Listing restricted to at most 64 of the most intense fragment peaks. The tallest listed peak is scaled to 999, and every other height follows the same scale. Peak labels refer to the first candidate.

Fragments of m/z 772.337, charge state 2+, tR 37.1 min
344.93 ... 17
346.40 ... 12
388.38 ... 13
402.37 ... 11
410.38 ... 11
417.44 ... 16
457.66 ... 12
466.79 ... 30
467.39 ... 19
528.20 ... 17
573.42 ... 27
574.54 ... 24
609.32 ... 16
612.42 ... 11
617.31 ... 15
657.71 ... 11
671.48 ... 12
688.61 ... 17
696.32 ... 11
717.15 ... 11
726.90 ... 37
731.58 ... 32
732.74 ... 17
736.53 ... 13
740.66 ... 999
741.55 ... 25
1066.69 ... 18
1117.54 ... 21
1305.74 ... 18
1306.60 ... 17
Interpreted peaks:
| m/z | ion |
|---|---|
| 466.79 | y_7^2+ |
| 573.42 | y_4 |
| 1117.54 | y_9-17 |
Candidate peptides:
1. M(+15.99)YVSDEDDRLER (prob. 90%)
Calculated monoisotopic mass: 1542.6620 Da
Backbone bonds with an ion: 2 of 11
Protein: Protein timeless (tim, P49021)
Taxon: Drosophila melanogaster
Observed mass: 1542.659 Da
Residues whose order the peaks leave open: M1-D5, E6-D8, R9-R12

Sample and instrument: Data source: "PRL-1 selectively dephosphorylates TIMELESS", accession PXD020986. The sample was sourced from Drosophila melanogaster. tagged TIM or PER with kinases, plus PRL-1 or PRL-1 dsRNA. Experimental condition: strain: S2; material: cells, immunoprecipitated gel band. Protease: trypsin. Recorded with CID fragmentation (instrument: LTQ Orbitrap Elite). The fragment scans are low resolution (about ±0.5 m/z).